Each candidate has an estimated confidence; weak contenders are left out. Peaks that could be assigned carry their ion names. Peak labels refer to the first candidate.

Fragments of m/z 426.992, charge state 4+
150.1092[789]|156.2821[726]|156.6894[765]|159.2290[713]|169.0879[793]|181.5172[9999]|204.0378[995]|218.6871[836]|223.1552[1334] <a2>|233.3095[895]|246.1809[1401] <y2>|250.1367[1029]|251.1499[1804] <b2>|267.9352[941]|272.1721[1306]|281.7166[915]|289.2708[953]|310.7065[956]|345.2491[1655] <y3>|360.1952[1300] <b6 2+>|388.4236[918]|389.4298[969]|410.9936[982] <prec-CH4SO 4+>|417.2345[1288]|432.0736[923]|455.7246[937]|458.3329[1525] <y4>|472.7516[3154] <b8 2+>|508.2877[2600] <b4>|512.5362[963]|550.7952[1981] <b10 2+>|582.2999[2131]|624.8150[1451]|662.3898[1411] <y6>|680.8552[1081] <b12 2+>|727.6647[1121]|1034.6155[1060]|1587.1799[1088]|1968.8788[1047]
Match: HLEKNPPQVGM(ox)LVVK
Reliability: 0.99
Elemental formula: C76H129N21O21S | Calculated monoisotopic mass: 1703.9393 Da | Intensity explained: 36% | Backbone bonds with an ion: 9 of 14 | Protein: phosphoribosylformylglycinamidine synthase (CHLRE_08g364800v5, A8J3Y6) | Observed mass: 1703.939 Da

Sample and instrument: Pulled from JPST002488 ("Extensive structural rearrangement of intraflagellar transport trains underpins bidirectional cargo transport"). Derived from Chlamydomonas reinhardtii. Peptides were generated by digestion with trypsin. The measurements were made on Orbitrap Eclipse.